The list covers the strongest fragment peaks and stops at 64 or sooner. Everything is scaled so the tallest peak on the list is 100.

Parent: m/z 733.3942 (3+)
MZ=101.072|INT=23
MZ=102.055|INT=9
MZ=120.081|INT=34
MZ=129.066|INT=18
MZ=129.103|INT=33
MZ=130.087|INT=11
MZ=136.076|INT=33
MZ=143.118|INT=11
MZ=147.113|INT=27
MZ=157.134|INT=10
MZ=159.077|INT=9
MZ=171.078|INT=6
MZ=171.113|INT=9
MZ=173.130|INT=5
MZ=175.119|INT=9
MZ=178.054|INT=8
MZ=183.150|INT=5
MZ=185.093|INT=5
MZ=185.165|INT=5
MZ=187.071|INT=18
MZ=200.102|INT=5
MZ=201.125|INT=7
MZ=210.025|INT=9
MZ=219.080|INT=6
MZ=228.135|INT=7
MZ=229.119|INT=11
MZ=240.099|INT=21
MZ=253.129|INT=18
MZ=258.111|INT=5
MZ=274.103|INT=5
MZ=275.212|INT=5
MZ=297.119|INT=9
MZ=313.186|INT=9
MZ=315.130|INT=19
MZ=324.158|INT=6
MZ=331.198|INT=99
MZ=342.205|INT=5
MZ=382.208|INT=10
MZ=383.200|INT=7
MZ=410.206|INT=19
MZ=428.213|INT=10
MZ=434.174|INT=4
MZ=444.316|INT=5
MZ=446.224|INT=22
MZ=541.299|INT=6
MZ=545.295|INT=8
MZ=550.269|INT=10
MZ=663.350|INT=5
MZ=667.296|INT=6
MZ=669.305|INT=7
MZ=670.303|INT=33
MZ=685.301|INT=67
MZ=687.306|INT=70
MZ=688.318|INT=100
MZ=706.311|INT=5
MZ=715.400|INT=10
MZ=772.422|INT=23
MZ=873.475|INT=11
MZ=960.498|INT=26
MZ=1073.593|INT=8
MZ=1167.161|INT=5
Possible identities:
#1 EQGLRLLDAQ(deam)LSTGGIVDPSK [80%]
#2 EQGLR(cit)LLDAQLSTGGIVDPSK [15%]
The peaks do not settle the modification site.
Protein: Plectin (PLEC, Q15149); Protein positions: 3265-3285; Protein's organism: Homo sapiens
Fragment annotation for the leading candidate: y1 = 147.11; y3 = 331.20; y4 = 446.22; y5 = 545.30; y7 = 715.40; y8 = 772.42; y9 = 873.48; y10 = 960.50; y11 = 1073.59; b2 = 258.11; b3 = 315.13; b4 = 428.21; b12^2+ = 663.35; y1-18 = 129.10; y1-17 = 130.09; y3-18 = 313.19; b2-18 = 240.10; b3-18 = 297.12; b4-18 = 410.21; a1 = 102.06; internal GGI = 228.14; internal LLD = 342.21; immonium Q = 101.07

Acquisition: Sample species: Homo sapiens. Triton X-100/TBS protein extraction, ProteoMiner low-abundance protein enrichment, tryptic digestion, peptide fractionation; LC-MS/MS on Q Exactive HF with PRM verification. Protein cleavage by trypsin. Fragmentation = HCD.